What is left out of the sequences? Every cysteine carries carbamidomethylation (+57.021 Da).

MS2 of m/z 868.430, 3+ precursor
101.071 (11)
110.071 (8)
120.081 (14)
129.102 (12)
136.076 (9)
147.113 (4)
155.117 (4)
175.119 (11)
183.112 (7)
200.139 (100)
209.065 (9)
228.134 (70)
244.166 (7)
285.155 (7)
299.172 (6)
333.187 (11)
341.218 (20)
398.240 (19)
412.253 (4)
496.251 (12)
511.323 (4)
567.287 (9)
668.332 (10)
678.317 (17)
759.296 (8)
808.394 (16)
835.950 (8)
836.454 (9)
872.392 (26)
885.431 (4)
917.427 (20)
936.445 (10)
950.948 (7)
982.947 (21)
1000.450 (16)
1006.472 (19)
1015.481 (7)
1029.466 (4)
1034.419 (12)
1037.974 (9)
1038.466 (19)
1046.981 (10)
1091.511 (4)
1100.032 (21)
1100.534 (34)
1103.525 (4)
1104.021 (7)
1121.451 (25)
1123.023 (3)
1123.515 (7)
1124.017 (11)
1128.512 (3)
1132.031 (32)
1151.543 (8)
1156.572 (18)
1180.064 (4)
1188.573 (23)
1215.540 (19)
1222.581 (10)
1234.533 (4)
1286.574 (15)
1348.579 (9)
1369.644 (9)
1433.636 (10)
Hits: {"NIIGLQMGTNKFASQQGM(+15.99)TAYGTR": 0.99}
Modifications: oxidation on M18; Molecular formula: C110H179N33O36S2; Intensity explained: 79%; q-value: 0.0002; Stretches of unproven order: N1-I2, G8-K11, G17-M18, G22-T23
Peak annotations:
m/z 101.071: Q immonium
m/z 120.081: F immonium
m/z 136.076: Y immonium
m/z 175.119: y1
m/z 200.139: a2
m/z 228.134: b2
m/z 299.172: int. GLQ
m/z 333.187: y3
m/z 341.218: b3
m/z 398.240: b4
m/z 412.253: int. IGLQ
m/z 496.251: y4
m/z 511.323: b5
m/z 567.287: y5
m/z 668.332: y6
m/z 808.394: y8-CH4SO
m/z 872.392: y8
m/z 885.431: y17-CH4SO++
m/z 917.427: y17++
m/z 936.445: y9-CH4SO
m/z 950.948: y18-CH4SO++
m/z 982.947: y18++
m/z 1000.450: y9
m/z 1037.974: y19-H2O++
m/z 1038.466: y19-NH3++
m/z 1046.981: y19++
m/z 1100.032: y21-CH4SO++
m/z 1100.534: y21-CH4SO++ 13C
m/z 1103.525: y20++
m/z 1104.021: y20++ 13C
m/z 1123.023: y21-H2O++
m/z 1123.515: y21-NH3++
m/z 1124.017: y21-NH3++ 13C
m/z 1128.512: y10
m/z 1132.031: y21++
m/z 1151.543: y11-CH4SO
m/z 1156.572: y22-CH4SO++
m/z 1180.064: y22-NH3++
m/z 1188.573: y22++
m/z 1215.540: y11
m/z 1222.581: y12-CH4SO
m/z 1286.574: y12
m/z 1369.644: y13-CH4SO
m/z 1433.636: y13

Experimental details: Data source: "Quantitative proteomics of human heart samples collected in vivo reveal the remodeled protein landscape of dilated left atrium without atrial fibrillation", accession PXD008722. The sample comes from Homo sapiens. Sample details: material: right atrium biopsy; clinical group: mitral valve regurgitation; fraction: 6. For digestion, trypsin was used. The spectra come from Q Exactive, and fragmentation was by HCD.